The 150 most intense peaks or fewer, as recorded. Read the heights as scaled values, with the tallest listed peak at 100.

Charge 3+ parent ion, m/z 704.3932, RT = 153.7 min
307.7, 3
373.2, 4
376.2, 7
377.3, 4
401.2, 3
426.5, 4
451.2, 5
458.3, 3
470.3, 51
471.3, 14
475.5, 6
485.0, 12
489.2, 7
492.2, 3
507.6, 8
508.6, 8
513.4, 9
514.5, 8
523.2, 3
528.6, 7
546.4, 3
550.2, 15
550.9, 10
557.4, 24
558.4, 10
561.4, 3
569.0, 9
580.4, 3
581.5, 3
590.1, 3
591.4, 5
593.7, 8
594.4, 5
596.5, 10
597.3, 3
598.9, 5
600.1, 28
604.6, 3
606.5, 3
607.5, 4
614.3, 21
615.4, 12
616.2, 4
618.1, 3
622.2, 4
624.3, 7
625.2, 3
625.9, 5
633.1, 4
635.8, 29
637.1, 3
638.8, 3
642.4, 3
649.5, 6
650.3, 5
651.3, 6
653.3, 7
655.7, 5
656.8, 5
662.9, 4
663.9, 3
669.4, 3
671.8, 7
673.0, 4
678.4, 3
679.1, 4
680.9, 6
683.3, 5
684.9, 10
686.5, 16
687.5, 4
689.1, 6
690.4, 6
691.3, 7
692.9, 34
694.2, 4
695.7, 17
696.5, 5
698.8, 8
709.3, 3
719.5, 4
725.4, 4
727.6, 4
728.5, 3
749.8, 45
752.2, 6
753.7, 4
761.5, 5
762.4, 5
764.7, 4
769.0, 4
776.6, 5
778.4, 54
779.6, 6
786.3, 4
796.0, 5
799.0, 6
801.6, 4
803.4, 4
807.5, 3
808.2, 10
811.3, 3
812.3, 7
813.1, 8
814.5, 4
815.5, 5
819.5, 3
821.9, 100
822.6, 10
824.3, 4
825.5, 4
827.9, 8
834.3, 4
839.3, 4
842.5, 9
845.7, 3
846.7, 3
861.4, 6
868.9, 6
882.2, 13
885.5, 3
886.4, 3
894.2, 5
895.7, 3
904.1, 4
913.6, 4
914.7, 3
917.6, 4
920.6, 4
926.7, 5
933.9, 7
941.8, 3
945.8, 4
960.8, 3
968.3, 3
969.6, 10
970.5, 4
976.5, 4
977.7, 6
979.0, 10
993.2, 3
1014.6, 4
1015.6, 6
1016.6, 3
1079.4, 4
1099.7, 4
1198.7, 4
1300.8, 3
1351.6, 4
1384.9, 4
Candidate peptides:
1) [TMT6plex]-GNVNLSTAIVADLGSPPTR 0.99
Formula: C88[13C]4H156N25[15N]O30
Bond coverage: 7 of 18
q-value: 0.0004
Order not shown by the fragments: G1-N2, V3-S6, T7-I9, D12-G14, P16-R19
Peak annotations: 401.2 is b2, 470.3 is y4, 471.3 is y4 isotope, 550.2 is b9++, 557.4 is y5, 558.4 is y5 isotope, 596.5 is b4-H2O or y6-H2O, 600.1 is b10++, 614.3 is y6 or b4, 635.8 is b11++, 692.9 is y14++ or b12++, 749.8 is y15++ or b13++, 778.4 is b14++, 814.5 is b6, 821.9 is b15++, 842.5 is y8, 1099.7 is b9, 1198.7 is b10

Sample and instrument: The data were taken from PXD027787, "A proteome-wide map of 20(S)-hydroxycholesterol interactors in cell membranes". Sample from Mus musculus. Conditions of this sample: strain: NIH3T3; material: cell lysate; extract: biotinylated 20(S)-hydroxycholesterol probe pulldown; method: TMT10plex labelling, real-time search. Digestion: trypsin. The fragmentation method was CID. Fragment tolerance: 0.5 m/z.